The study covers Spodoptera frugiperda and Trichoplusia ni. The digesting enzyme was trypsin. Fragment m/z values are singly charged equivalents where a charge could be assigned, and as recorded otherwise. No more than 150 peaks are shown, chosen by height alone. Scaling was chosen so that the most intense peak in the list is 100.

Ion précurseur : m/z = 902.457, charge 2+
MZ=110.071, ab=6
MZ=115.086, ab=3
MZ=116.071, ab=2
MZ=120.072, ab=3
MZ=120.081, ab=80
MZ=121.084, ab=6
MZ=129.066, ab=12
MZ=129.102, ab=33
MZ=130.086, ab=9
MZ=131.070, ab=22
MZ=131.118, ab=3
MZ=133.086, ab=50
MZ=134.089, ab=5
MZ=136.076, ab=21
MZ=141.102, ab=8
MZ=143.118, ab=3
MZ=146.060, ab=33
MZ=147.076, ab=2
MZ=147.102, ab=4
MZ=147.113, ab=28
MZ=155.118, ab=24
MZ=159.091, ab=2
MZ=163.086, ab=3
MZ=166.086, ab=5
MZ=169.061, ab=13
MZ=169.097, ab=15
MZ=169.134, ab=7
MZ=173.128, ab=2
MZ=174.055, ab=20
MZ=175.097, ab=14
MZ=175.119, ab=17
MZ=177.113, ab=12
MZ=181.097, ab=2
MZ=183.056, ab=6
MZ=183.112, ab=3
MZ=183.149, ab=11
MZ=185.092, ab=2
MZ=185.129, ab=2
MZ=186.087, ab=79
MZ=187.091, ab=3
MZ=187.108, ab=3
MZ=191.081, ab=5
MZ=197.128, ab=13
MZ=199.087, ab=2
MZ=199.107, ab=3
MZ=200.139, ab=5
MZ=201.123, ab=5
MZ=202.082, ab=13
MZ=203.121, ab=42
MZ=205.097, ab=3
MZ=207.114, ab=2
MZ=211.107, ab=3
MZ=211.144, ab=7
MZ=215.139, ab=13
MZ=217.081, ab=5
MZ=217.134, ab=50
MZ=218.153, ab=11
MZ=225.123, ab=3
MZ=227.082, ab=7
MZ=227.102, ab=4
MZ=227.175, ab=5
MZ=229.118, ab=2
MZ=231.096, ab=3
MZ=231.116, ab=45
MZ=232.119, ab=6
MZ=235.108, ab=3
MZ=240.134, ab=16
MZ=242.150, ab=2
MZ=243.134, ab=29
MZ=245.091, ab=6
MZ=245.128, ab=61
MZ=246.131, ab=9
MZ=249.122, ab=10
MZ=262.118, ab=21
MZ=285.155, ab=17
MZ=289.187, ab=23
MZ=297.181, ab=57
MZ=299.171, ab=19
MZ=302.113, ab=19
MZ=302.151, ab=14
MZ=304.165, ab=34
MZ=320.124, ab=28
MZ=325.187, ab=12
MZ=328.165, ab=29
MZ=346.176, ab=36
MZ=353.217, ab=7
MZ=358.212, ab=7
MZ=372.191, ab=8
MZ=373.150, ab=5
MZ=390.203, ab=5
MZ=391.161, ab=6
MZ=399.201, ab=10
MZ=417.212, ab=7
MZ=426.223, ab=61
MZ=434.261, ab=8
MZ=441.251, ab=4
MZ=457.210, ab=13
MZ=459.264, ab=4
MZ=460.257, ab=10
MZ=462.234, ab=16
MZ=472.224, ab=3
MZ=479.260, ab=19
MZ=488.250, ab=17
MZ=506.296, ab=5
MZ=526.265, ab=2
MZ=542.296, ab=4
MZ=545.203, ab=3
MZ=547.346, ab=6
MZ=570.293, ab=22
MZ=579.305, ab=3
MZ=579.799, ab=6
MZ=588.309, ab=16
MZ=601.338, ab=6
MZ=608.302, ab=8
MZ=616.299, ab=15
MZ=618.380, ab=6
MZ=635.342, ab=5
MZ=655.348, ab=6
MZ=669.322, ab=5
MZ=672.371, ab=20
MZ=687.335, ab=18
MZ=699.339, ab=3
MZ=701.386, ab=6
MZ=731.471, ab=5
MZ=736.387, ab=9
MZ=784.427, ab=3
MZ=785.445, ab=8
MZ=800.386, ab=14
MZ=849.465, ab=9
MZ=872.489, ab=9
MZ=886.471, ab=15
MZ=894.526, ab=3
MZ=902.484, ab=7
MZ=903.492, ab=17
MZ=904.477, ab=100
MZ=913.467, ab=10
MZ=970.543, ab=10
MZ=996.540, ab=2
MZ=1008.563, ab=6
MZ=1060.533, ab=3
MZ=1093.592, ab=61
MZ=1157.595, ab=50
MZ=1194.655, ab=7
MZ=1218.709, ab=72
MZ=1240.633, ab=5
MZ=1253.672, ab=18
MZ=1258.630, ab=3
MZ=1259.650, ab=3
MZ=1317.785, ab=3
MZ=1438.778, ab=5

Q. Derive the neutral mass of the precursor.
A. (m/z − 1.00728) × 2 = 1802.899 Da.

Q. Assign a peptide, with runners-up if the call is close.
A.
1. VMAPFTPFLTELM[Oxidation]YK - 0.99

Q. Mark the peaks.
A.
| m/z | ion |
|---|---|
| 147.113 | y1 |
| 457.210 | y3 |
| 570.293 | y4 |
| 699.339 | y5 |
| 800.386 | y6 |
| 913.467 | y7 |
| 1060.533 | y8 |
| 1157.595 | y9 |
| 579.305 | y9 2+ |
| 1258.630 | y10 |
| 231.116 | b2 |
| 302.151 | b3 |
| 399.201 | b4 |
| 129.102 | y1-H2O |
| 130.086 | y1-NH3 |
| 506.296 | y4-CH4SO |
| 635.342 | y5-CH4SO |
| 736.387 | y6-CH4SO |
| 849.465 | y7-CH4SO |
| 996.540 | y8-CH4SO |
| 1093.592 | y9-CH4SO |
| 1240.633 | y10-H2O |
| 203.121 | a2 |
| 120.081 | imm. F |
| 136.076 | imm. Y |
| 121.084 | imm. F isotope |
| 232.119 | b2 isotope |

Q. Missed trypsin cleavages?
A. There are none.

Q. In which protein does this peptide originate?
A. Isoleucine--tRNA ligase, cytoplasmic (LOC118274277, A0A2H1W1Y2, Spodoptera frugiperda), residues 767 to 781 (shared; other genes: 1).

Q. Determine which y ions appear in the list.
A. y1, y3, y4, y5, y6, y7, y8, y9 and y10.